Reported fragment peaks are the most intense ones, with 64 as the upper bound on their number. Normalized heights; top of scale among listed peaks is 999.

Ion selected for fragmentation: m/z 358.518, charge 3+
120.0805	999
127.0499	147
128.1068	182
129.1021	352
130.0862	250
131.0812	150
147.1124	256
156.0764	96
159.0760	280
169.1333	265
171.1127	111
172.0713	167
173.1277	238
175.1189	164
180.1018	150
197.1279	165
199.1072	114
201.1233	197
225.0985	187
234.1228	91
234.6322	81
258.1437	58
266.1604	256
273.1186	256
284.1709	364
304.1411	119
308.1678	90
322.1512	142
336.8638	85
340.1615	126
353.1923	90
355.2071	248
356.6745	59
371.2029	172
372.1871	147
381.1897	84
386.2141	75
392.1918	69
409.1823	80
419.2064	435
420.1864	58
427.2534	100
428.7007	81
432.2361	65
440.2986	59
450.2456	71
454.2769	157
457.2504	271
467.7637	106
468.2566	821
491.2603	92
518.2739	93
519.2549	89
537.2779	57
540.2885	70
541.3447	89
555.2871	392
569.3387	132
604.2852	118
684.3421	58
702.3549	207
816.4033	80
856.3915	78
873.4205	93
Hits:
- VTGNFSPSHK, secure
Modified residues: none; Chemical formula: C47H72N14O15; Explained intensity: 64%; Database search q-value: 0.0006
Peak assignments: 147.1124 -> y1, 284.1709 -> y2, 371.2029 -> y3, 468.2566 -> y4, 234.6322 -> y4^2, 555.2871 -> y5, 702.3549 -> y6, 816.4033 -> y7, 873.4205 -> y8, 201.1233 -> b2, 258.1437 -> b3, 372.1871 -> b4, 519.2549 -> b5, 129.1021 -> y1-18, 130.0862 -> y1-17, 266.1604 -> y2-18, 353.1923 -> y3-18, 450.2456 -> y4-18, 537.2779 -> y5-18, 684.3421 -> y6-18, 856.3915 -> y8-17, 428.7007 -> y8-17^2, 173.1277 -> a2, 491.2603 -> a5, 131.0812 -> internal TG-28, 159.0760 -> internal TG, 172.0713 -> internal GN, 225.0985 -> internal SH, 273.1186 -> internal TGN, 304.1411 -> internal PSH-18, 322.1512 -> internal PSH, 409.1823 -> internal SPSH, 420.1864 -> internal TGNF, 120.0805 -> Imm-F

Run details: The sample originates from Marchantia polymorpha. The proteins underwent trypsin digestion. The fragmentation method was HCD, and the measurements were made on Orbitrap Exploris 480.